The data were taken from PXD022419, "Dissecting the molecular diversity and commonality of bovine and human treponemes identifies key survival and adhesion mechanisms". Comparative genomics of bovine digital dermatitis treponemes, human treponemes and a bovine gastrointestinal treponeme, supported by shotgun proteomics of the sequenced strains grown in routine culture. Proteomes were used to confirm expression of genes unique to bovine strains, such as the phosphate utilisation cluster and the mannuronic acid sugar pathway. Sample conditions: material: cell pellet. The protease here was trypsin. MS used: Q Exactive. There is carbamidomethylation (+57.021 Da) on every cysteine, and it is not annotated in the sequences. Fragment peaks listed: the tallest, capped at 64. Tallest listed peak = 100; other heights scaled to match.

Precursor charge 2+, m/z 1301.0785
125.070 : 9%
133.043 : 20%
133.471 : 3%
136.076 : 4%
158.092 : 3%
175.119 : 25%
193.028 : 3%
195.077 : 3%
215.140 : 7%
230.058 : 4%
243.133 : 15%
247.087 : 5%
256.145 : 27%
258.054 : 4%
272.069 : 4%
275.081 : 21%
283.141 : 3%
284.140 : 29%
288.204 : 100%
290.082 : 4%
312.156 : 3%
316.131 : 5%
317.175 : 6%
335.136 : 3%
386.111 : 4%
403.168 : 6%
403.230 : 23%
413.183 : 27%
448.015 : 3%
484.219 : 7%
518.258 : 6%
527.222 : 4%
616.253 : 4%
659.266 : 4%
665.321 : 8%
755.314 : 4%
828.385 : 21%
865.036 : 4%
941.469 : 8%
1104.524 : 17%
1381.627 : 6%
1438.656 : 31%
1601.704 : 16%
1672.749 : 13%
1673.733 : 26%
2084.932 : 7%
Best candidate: IECNPWEAYGNYYIYFDDLR (firm, 99%)
PTMs: only the fixed ones; Chemical formula: C121H161N27O36S; Calculated monoisotopic mass: 2600.1318 Da; Precursor error: +4.1 ppm; Matched intensity: 85%; Cleavages seen: 15 of 19; Measured neutral mass: 2600.142 Da; Order not shown by the fragments: I1-E2, P5-E7, N11-Y12
Annotation: C(cam) immonium 133.043, Y immonium 136.076, y1-NH3 158.092, y1 175.119, a2 215.140, b2 243.133, int. CN-CO 247.087, int. PW-CO 256.145, int. EC-H2O 272.069, int. CN 275.081, int. PW 284.140, y2 288.204, int. EC 290.082, int. WE 316.131, int. YGN 335.136, b3 403.168, y3 403.230, int. PWE 413.183, int. PWEA 484.219, y4 518.258, int. NPWE 527.222, y5 665.321, y6 828.385, y7 941.469, y8 1104.524, y10 1381.627, y11 1438.656, y12 1601.704, y13 1672.749, y16 2084.932